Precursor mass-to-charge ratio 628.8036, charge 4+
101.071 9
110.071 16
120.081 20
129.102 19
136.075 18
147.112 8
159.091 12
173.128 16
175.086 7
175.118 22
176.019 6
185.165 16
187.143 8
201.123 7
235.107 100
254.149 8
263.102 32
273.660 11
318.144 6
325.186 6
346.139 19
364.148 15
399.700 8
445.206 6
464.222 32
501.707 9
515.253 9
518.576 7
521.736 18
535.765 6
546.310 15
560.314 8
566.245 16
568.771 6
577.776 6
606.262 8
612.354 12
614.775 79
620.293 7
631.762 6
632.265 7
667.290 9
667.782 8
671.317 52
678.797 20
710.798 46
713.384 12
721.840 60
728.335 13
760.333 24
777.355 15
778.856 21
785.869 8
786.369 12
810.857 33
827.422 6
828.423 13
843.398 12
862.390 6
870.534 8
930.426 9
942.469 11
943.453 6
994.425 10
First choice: VLRNETN(+0.98)NQTIWDEHDNRTR (confidence 0.70); or VLRNETNN(+0.98)QTIWDEHDNRTR (confidence 0.15); or VLRN(+0.98)ETNNQTIWDEHDNRTR (confidence 0.05)
The peaks do not settle the modification site.
Source protein: Tektin-2 (TEKT2, Q9UIF3) | Location: 44-63 | Organism: Homo sapiens | Precursor neutral mass: 2511.185 Da
Matched peaks, assuming the first: 614.775 [y9++]; 721.840 [y11++]; 671.317 [y10++]; 464.222 [y7++]; 175.118 [y1]; 521.736 [y8++]; 185.165 [a2]; 110.071 [immonium H]; 777.355 [y12-NH3++]; 546.310 [y4]; 828.423 [b7]; 713.384 [b6]; 786.369 [y12++ 13C]; 159.091 [immonium W]; 942.469 [b8]; 273.660 [y4++]; 101.071 [immonium Q]; 399.700 [y6++]; 785.869 [y12++]; 606.262 [y9-NH3++]; 577.776 [b10-NH3++]; 535.765 [b9++]

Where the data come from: The sample material stems from Homo sapiens. Recorded for this sample: material: ejaculated spermatozoa. Enzyme used for proteolysis: trypsin. Fragmentation = HCD.